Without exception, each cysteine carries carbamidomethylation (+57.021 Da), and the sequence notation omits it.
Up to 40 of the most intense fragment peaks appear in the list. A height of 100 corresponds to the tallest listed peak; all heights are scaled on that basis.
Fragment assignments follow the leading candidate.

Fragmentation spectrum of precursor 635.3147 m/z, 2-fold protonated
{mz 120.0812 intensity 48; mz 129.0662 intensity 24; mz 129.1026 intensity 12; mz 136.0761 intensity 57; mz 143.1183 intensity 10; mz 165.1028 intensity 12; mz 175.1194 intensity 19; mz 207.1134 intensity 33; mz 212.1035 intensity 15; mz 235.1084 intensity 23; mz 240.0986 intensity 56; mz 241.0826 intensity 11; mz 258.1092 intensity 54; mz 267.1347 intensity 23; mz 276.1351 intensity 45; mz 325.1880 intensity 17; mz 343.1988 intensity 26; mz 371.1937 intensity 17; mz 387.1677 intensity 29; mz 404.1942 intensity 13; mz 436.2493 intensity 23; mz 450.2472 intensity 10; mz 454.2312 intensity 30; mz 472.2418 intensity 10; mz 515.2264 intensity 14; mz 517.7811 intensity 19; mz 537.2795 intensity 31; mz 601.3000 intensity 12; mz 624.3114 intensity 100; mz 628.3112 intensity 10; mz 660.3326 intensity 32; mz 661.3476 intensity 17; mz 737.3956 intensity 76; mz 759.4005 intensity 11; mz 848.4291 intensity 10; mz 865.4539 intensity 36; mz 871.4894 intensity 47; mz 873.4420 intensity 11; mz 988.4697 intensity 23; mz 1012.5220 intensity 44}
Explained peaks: 120.0812 = imm. F; 175.1194 = y1; 207.1134 = internal-SF-CO; 235.1084 = internal-SF; 240.0986 = b2-H2O; 241.0826 = b2-NH3; 258.1092 = b2; 276.1351 = internal-QF; 387.1677 = b3-H2O; 404.1942 = internal-QFQ; 450.2472 = y3; 515.2264 = b4-H2O; 537.2795 = y4; 624.3114 = y5; 628.3112 = b5-H2O; 737.3956 = y6; 848.4291 = y7-NH3; 865.4539 = y7; 1012.5220 = y8
Best match: EQFQLSSFQR
Est. probability: 99%
Alternative assignments: -
PTMs: none
Elemental formula: C56H84N16O18
Intensity explained: 60%
Cleavages seen: 7 of 9
Residues whose order the peaks leave open: E1-Q2, F8-Q9

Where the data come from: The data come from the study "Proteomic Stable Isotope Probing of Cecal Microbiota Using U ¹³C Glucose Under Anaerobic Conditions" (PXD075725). Recorded for this sample: organism: mouse cecal microbiota; treatment: 100% U-13C glucose labelling; medium: deoxygenated M9 medium with 0.3 g/L sodium thioglycolate; setting: anaerobic incubation. Protease: trypsin. Fragmentation was carried out by HCD, with Orbitrap Fusion Lumos as the instrument.